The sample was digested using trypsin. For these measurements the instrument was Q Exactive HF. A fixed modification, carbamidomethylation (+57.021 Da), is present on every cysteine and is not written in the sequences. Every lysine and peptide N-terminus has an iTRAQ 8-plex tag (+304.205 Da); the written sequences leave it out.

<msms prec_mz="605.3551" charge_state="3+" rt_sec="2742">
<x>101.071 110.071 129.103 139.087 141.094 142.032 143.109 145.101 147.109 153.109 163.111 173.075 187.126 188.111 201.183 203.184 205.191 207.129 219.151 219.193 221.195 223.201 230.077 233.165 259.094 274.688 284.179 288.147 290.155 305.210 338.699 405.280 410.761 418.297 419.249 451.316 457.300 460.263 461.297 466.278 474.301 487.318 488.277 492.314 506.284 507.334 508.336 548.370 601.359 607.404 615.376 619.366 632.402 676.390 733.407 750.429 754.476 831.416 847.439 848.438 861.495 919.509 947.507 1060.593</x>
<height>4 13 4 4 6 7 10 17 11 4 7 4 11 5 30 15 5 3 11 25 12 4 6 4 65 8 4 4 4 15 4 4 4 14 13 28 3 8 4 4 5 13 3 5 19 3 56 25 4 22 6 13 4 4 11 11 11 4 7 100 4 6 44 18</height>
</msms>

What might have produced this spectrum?
NSLGGDVLFVGK
Probability: 99%
Other contenders: none

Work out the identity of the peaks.
- b6, 848.438
- y2, 508.336
- b7, 947.507
- y1, 451.316
- y3, 607.404
- b2, 506.284
- b8, 1060.593
- intact tag, 305.210
- b3, 619.366
- b1, 419.249
- y4, 754.476
- b5, 733.407
- a7, 919.509
- GGD internal, 230.077
- b4, 676.390
- b3-H2O, 601.359
- b6-NH3, 831.416
- b2-H2O, 488.277

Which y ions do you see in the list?
y1, y2, y3 and y4.

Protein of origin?
5'-3' exoribonuclease (A0A8C2R3N7), residues 702 to 713 (other genes whose proteins hold it: 3).

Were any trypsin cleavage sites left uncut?
None present.

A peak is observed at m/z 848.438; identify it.
At m/z 848.438 the ion is b6, which denotes the first 6 residues (NSLGGD), charge 1+.